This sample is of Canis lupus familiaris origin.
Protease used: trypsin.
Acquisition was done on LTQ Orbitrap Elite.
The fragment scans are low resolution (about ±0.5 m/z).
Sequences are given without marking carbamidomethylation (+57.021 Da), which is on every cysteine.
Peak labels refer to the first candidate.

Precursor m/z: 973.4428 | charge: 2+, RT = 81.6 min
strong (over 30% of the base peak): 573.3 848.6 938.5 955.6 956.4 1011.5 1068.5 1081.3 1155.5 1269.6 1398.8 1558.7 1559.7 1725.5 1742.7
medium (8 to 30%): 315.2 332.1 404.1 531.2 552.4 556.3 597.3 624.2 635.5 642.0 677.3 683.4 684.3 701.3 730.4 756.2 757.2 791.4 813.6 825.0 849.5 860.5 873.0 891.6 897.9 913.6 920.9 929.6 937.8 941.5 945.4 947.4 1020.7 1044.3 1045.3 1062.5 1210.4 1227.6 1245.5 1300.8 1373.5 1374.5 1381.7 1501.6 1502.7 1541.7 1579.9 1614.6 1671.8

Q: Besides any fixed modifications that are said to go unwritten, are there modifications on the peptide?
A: No modification to report.

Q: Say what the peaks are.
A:
y3: 332.1
y5: 573.3
y6: 701.3
y7: 848.6
y8: 1011.5
y9: 1068.5
y10: 1155.5
y11: 1269.6
y11++: 635.5
y12: 1398.8
y13: 1558.7
y15++: 873.0
b6: 677.3
b7: 791.4
b11: 1245.5
b12: 1373.5
b13: 1501.6
b14: 1614.6
b15: 1742.7
y3-NH3: 315.2
y5-NH3: 556.3
y6-H2O: 683.4
y12-NH3: 1381.7
y13-NH3: 1541.7
b5-NH3: 531.2
b10-NH3: 1081.3
y7 isotope: 849.5
b12 isotope: 1374.5
b13 isotope: 1502.7
y13 isotope: 1559.7

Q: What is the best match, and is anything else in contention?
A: NSSVCENSGYFQQLQGK, 0.99